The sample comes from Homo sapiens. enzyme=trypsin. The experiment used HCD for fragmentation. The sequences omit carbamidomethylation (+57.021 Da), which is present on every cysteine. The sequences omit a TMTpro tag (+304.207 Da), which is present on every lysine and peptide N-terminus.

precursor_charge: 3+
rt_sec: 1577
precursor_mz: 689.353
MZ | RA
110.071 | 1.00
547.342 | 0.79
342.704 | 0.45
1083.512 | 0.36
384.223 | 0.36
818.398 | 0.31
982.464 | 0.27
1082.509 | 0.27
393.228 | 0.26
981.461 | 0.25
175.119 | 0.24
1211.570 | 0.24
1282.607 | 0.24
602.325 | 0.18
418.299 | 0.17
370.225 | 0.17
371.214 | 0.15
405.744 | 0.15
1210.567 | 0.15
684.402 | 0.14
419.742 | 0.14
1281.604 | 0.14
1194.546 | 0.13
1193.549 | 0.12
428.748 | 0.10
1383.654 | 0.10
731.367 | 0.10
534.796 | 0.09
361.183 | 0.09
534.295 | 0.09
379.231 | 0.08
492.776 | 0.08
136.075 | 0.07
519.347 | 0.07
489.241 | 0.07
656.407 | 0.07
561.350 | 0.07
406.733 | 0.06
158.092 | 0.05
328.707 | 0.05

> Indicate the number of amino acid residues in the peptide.
15 amino acid residues.

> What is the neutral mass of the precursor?
Multiplying (m/z − 1.00728) by 3 gives a neutral mass of 2065.037 Da.

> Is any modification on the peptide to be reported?
No modifications to list.

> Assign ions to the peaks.
175.12: y(1)
361.18: y(3)
489.24: y(4)
602.33: y(5)
731.37: y(6)
818.40: y(7)
981.46: y(8)
1082.51: y(9)
1210.57: y(10)
1281.60: y(11)
418.30: b(1)
547.34: b(2)
684.40: b(3)
342.70: b(3)²⁺
393.23: b(4)²⁺
428.75: b(5)²⁺
492.78: b(6)²⁺
158.09: y(1)-NH3
1193.55: y(10)-NH3
384.22: b(4)-H2O²⁺
419.74: b(5)-H2O²⁺
534.30: b(7)-H2O²⁺
519.35: a(2)
656.41: a(3)
110.07: H immonium
136.08: Y immonium
534.80: b(7)-H2O²⁺ iso1
982.46: y(8) iso1
1083.51: y(9) iso1
1194.55: y(10)-NH3 iso1

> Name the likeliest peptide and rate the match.
1. LEHTAQTYSELQGER: 0.99

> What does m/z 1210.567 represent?
What appears at m/z 1210.567 is y(10), namely the last 10 residues (QTYSELQGER), charge 1+.

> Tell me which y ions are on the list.
y1, y3, y4, y5, y6, y7, y8, y9, y10 and y11.

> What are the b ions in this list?
b1, b2, b3, b4, b5 and b6.